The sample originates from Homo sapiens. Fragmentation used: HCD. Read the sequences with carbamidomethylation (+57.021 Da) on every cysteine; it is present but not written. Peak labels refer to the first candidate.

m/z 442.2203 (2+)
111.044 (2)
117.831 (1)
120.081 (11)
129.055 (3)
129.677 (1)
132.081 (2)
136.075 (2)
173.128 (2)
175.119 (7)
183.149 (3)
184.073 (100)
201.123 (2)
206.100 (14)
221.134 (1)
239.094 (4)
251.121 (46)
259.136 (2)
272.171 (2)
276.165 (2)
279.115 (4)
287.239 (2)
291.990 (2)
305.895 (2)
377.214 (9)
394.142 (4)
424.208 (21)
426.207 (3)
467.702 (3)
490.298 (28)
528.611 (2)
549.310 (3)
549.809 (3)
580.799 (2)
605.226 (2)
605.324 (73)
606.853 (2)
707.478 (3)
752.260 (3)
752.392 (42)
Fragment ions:
mz,ion
175.119,y1 +R
276.165,y2 +T
377.214,y3 +T
490.298,y4 +L
605.324,y5 +D
752.392,y6 +F
279.115,b2 +MF
394.142,b3 +D
259.136,y2-17
251.121,a2
120.081,Imm-F
Candidate sequences:
1) MFDLTTR	0.99
Modifications: none | Molecular formula: C38H62N10O12S | Intensity explained: 54% | Bond coverage: 6 of 6 | Species: Homo sapiens | Neutral mass: 882.426 Da